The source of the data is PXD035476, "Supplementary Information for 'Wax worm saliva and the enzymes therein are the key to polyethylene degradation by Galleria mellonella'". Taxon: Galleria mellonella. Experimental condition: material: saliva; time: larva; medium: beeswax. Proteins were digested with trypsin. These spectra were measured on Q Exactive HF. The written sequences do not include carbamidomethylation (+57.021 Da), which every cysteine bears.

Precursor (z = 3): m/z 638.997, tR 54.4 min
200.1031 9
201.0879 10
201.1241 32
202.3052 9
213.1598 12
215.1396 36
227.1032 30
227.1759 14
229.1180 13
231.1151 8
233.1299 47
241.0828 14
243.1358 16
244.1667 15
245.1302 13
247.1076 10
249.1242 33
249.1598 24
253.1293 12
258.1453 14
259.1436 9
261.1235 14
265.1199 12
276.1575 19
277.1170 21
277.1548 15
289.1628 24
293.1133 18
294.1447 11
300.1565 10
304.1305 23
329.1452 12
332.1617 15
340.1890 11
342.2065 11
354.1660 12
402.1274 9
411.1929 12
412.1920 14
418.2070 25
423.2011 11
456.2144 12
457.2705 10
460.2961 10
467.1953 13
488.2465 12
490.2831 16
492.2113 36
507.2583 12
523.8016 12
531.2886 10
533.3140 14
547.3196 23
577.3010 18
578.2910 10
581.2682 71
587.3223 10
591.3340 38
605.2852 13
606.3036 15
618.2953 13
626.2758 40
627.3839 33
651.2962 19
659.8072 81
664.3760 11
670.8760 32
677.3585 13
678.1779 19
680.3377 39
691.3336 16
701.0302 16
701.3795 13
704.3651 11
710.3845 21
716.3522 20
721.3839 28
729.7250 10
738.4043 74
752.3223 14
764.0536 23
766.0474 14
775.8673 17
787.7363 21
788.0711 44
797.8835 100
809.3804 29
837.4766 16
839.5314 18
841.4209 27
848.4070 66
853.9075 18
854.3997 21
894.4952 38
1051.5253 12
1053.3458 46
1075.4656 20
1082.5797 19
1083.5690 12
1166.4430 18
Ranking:
1. AGAEYIVESTGVFTTIEK, 99%
Modified residues: none; Chemical formula: C86H135N19O30; Calculated monoisotopic mass: 1913.9622 Da; Matched intensity: 18%; Bonds covered: 12 of 17; Source protein: Glyceraldehyde-3-phosphate dehydrogenase (LOC113516033, A0A6J1WUC5); Residues: 87-104; Protein's organism: Galleria mellonella; Neutral mass: 1913.969 Da
Fragment annotation: 200.10 b3, 258.15 y2-H2O, 276.16 y2, 329.15 b4, 490.28 y4, 492.21 b5, 577.30 a6, 591.33 y5, 605.29 b6, 606.30 y11(2+), 704.37 b7, 721.38 y6-NH3, 738.40 y6, 837.48 y7, 894.50 y8, 1082.58 y10